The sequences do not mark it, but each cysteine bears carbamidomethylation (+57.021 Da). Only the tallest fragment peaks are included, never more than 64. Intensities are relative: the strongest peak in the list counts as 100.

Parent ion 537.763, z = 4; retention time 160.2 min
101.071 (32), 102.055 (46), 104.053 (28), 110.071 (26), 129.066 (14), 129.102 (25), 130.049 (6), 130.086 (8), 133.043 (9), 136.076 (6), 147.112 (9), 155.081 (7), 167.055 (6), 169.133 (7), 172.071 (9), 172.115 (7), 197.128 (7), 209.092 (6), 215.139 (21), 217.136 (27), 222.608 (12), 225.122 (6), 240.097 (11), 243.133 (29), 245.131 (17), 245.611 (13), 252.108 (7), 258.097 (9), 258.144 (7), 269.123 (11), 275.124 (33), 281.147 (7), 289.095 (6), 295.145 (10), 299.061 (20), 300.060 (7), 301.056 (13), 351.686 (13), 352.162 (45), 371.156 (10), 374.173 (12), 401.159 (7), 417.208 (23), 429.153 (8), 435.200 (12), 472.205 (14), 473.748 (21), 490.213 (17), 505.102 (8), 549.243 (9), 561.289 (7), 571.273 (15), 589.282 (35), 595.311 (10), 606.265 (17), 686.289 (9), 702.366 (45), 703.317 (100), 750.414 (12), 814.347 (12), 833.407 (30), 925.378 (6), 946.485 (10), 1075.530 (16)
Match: HHNTVIMLELEQPGNCQK
Estimated confidence: confident
Next best: none
Modifications: only the fixed ones
Molecular formula: C90H146N28O29S2
Share of listed intensity explained: 83%
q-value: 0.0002
Organism: Brugia malayi
Neutral mass: 2147.023 Da
Fragment matches:
101.071 → imm Q
102.055 → imm E
104.053 → imm M
110.071 → imm H
129.102 → y1-18
130.086 → y1-17
133.043 → imm C(cam)
147.112 → y1
155.081 → internal PG
172.071 → internal GN
215.139 → internal LE-28
217.136 → internal IM-28
225.122 → internal LE-18
243.133 → internal LE
245.131 → internal IM
245.611 → b4(2+)
252.108 → internal HN
258.144 → y2-17
269.123 → internal PGN
275.124 → b2
289.095 → internal CQ
295.145 → b5(2+)
351.686 → b6(2+)
352.162 → y6(2+)
371.156 → b3-18
374.173 → internal MLE
417.208 → b7(2+)
429.153 → internal PGNC
435.200 → y3
472.205 → b4-18
473.748 → b8(2+)
490.213 → b4
549.243 → y4
561.289 → a5
571.273 → b5-18
589.282 → b5
606.265 → y5
686.289 → y6-17
702.366 → b6
703.317 → y6
814.347 → y7-17
833.407 → b7
946.485 → b8
1075.530 → b9

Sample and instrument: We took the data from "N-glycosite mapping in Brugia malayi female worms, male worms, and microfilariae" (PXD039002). organism=Brugia malayi. Conditions of this sample: material: whole worms; time: adult male; treatment: PNGase F deglycosylation in 18O water; extract: total tryptic peptides (no enrichment). The peptides come from proteins digested with trypsin. For these measurements the instrument was Q Exactive.